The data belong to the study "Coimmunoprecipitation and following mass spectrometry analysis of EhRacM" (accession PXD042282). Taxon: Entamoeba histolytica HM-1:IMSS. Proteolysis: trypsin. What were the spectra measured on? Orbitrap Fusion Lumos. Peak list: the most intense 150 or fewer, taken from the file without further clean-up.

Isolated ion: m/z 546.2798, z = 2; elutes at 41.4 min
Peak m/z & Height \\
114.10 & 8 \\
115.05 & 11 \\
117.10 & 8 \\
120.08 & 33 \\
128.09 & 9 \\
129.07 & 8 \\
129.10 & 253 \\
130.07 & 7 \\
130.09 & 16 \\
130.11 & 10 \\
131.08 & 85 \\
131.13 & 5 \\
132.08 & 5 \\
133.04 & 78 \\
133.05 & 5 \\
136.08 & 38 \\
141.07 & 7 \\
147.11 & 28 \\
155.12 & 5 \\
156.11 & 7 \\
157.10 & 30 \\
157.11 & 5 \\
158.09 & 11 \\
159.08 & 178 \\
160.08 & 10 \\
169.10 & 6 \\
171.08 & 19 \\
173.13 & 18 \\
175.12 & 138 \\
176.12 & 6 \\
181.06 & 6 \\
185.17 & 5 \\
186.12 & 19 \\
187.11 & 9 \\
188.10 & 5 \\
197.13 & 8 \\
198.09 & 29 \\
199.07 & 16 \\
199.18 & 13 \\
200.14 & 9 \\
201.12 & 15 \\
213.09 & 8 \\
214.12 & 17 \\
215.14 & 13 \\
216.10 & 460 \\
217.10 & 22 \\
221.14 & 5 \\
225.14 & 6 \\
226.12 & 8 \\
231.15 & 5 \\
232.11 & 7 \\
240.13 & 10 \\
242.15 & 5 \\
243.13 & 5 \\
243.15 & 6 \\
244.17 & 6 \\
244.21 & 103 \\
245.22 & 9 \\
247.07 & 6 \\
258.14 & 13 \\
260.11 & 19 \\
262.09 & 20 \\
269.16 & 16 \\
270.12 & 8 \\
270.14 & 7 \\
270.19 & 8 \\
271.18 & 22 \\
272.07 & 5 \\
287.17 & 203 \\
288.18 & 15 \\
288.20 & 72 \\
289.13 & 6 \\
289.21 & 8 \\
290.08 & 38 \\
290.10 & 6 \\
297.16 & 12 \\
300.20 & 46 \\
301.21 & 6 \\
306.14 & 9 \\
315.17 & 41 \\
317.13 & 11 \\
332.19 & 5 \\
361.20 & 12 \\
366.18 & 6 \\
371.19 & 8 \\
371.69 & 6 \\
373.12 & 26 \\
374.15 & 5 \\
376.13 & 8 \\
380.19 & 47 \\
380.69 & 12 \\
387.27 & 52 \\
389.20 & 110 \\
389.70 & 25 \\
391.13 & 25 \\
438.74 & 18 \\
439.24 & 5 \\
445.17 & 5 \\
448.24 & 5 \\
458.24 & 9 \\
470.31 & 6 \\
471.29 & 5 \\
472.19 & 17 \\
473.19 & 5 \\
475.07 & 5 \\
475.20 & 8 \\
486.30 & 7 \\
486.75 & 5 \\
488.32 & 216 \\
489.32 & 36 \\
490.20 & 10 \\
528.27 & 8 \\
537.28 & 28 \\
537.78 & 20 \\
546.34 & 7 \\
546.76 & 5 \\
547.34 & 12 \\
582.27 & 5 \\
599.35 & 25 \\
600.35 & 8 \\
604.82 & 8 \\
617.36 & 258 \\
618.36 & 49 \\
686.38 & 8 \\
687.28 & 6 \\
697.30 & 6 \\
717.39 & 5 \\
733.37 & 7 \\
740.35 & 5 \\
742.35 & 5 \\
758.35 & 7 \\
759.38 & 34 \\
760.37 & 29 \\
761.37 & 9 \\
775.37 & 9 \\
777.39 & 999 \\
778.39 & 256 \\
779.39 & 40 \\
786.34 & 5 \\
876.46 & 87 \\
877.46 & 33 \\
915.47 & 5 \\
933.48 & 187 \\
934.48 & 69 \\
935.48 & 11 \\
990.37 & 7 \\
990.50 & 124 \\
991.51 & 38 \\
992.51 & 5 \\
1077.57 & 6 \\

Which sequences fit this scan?
#1 TGGVC(+57.02)ETVLR: confident, 99%

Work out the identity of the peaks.
  115.05 int(GG)
  129.10 int(GV-CO)
  130.11 int(GV-CO) isotope
  131.08 a_2
  133.04 C(cam) immonium
  141.07 b_2-H2O
  157.10 int(GV)
  157.11 y_1-H2O
  158.09 y_1-NH3
  159.08 b_2
  160.08 b_2 isotope
  173.13 int(TV-CO)
  175.12 y_1
  176.12 y_1 isotope
  188.10 a_3
  198.09 b_3-H2O
  201.12 int(TV)
  214.12 int(GGV)
  216.10 b_3
  217.10 b_3 isotope
  232.11 int(VC(+57.02)-CO)
  260.11 int(VC(+57.02))
  262.09 int(C(+57.02)E-CO)
  270.19 y_2-H2O
  271.18 y_2-NH3
  272.07 int(C(+57.02)E-H2O)
  287.17 a_4
  288.18 a_4 isotope
  288.20 y_2
  289.21 y_2 isotope
  290.08 int(C(+57.02)E)
  297.16 b_4-H2O
  315.17 b_4
  317.13 int(GVC(+57.02))
  373.12 int(C(+57.02)ET-H2O)
  374.15 int(GGVC(+57.02))
  380.19 y_6-H2O++
  380.69 y_6-H2O++ isotope
  387.27 y_3
  389.20 y_6++
  389.70 y_6++ isotope
  391.13 int(C(+57.02)ET)
  438.74 y_7++
  439.24 y_7++ isotope
  458.24 y_8-H2O++
  470.31 y_4-H2O
  471.29 y_4-NH3
  475.20 b_5
  486.75 y_9-H2O++
  488.32 y_4
  489.32 y_4 isotope
  490.20 int(VC(+57.02)ET)
  537.28 parent-H2O++
  537.78 parent-H2O++ isotope
  599.35 y_5-H2O
  600.35 y_5-H2O isotope
  617.36 y_5
  618.36 y_5 isotope
  687.28 b_7-H2O
  759.38 y_6-H2O
  760.37 y_6-NH3
  761.37 y_6-NH3 isotope
  777.39 y_6
  778.39 y_6 isotope
  779.39 y_6 2nd isotope
  786.34 b_8-H2O
  876.46 y_7
  877.46 y_7 isotope
  915.47 y_8-H2O
  933.48 y_8
  934.48 y_8 isotope
  935.48 y_8 2nd isotope
  990.50 y_9
  991.51 y_9 isotope
  992.51 y_9 2nd isotope

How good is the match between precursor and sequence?
Theoretical m/z 546.2793; mass error +0.9 ppm.